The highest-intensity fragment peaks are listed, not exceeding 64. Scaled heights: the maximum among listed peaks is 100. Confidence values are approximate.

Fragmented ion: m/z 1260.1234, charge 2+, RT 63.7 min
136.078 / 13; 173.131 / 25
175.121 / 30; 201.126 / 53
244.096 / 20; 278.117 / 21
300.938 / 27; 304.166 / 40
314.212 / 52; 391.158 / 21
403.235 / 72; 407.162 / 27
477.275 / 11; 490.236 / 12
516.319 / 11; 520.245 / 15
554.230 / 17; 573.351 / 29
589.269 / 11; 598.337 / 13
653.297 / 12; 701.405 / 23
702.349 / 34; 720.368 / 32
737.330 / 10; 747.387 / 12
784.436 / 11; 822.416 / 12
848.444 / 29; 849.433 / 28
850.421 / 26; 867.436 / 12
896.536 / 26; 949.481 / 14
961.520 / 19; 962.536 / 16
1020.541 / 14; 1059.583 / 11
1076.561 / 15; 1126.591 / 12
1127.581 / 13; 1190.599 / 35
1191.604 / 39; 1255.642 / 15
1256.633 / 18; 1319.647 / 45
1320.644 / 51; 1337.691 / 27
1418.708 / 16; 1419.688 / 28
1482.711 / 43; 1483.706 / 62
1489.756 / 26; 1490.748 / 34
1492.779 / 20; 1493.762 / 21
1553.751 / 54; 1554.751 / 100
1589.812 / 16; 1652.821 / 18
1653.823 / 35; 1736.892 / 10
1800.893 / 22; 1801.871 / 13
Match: SIIYNEFVAYENDIM[Oxidation]QGIVER 99%
Modifications: oxidation on M15
Chemical formula: C112H171N27O37S
Monoisotopic mass: 2518.2050 Da
Intensity explained: 74%
Bonds covered: 18 of 20
Precursor neutral mass: 2518.232 Da
Marked peaks:
136.078 / 13 <immonium Y>; 173.131 / 25 <a2>
175.121 / 30 <y1>; 201.126 / 53 <b2>
244.096 / 20 <internal NE>; 278.117 / 21 <internal YN>
300.938 / 27 <unknown>; 304.166 / 40 <y2>
314.212 / 52 <b3>; 391.158 / 21 <unknown>
403.235 / 72 <y3>; 407.162 / 27 <internal YNE>
477.275 / 11 <b4>; 490.236 / 12 <internal NEFV>
516.319 / 11 <y4>; 520.245 / 15 <internal IYNE>
554.230 / 17 <internal YNEF>; 573.351 / 29 <y5>
589.269 / 11 <unknown>; 598.337 / 13 <unknown>
653.297 / 12 <unknown>; 701.405 / 23 <y6>
702.349 / 34 <b6-H2O>; 720.368 / 32 <b6>
737.330 / 10 <unknown>; 747.387 / 12 <unknown>
784.436 / 11 <unknown>; 822.416 / 12 <unknown>
848.444 / 29 <y7>; 849.433 / 28 <b7-H2O>
850.421 / 26 <unknown>; 867.436 / 12 <b7>
896.536 / 26 <unknown>; 949.481 / 14 <b8-NH3>
961.520 / 19 <y8>; 962.536 / 16 <unknown>
1020.541 / 14 <unknown>; 1059.583 / 11 <unknown>
1076.561 / 15 <y9>; 1126.591 / 12 <unknown>
1127.581 / 13 <unknown>; 1190.599 / 35 <y10>
1191.604 / 39 <y10 isotope>; 1255.642 / 15 <y11-CH4SO>
1256.633 / 18 <unknown>; 1319.647 / 45 <y11>
1320.644 / 51 <y11 isotope>; 1337.691 / 27 <unknown>
1418.708 / 16 <y12-CH4SO>; 1419.688 / 28 <unknown>
1482.711 / 43 <y12>; 1483.706 / 62 <y12 isotope>
1489.756 / 26 <y13-CH4SO>; 1490.748 / 34 <y13-CH4SO isotope>
1492.779 / 20 <unknown>; 1493.762 / 21 <unknown>
1553.751 / 54 <y13>; 1554.751 / 100 <y13 isotope>
1589.812 / 16 <unknown>; 1652.821 / 18 <y14>
1653.823 / 35 <y14 isotope>; 1736.892 / 10 <unknown>
1800.893 / 22 <unknown>; 1801.871 / 13 <unknown>

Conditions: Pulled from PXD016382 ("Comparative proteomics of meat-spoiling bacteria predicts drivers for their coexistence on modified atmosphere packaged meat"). The sample: material: bacterial cells; medium: meat simulation medium; time: exponential growth phase. Peptides were generated by digestion with trypsin. Spectra from Q Exactive HF-X, fragmentation method HCD.